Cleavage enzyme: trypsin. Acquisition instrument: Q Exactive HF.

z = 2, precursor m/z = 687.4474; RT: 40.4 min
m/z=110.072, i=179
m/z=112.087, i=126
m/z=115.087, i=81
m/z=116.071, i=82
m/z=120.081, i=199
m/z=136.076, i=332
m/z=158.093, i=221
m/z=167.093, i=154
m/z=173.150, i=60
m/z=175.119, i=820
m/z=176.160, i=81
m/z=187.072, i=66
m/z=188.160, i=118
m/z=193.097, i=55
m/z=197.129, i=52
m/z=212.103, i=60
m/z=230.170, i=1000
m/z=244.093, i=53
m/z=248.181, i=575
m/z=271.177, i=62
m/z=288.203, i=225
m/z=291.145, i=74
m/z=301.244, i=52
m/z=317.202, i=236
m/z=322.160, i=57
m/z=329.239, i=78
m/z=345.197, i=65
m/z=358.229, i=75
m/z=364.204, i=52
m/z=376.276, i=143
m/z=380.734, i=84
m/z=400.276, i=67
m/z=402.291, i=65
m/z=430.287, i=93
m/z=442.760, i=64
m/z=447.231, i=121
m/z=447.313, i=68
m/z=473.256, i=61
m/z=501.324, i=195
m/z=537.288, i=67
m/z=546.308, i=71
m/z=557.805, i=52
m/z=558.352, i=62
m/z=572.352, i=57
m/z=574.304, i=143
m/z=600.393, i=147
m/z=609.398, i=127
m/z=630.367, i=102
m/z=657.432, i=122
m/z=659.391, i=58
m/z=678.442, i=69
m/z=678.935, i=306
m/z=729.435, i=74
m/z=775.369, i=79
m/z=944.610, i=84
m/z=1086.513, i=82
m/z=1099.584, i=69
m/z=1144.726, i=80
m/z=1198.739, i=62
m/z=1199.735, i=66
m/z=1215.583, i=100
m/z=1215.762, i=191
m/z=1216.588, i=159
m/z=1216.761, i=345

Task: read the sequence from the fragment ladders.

Neutral mass 1372.880 Da (precursor m/z 687.4474, 2+).

Start at 1.007 (a proton) and follow the b series from the N-terminus:
b1 317.202: +316.195 = S with the terminal +229.16
b2 430.287: +113.085 = L/I
b3 501.324: +71.037 = A
b4 630.367: +129.043 = E
b5 729.435: +99.068 = V
The whole peptide (MH+ - H2O) lies 626.44 above the last b ion, matching a gap, left open

Partial sequence: (+229.16)-SLAEV<626.44>. L = Leu or Ile.

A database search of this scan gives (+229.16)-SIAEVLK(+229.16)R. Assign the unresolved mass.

626.44: LK(+229.16)R, 626.443 by calculation
Total: 1372.881 Da calculated, 1372.880 Da from the precursor.

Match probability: 98%
Assigned peaks:
- y1, 175.119
- y6, 944.610
- b1, 317.202
- b2, 430.287
- b3, 501.324
- b4, 630.367
- b5, 729.435
- b7²⁺, 600.393
- y1-NH3, 158.093
- a2, 402.291
- prec-H2O²⁺, 678.442
- prec-NH3²⁺, 678.935
- Imm-R-NH3, 112.087
- whole tag, 230.170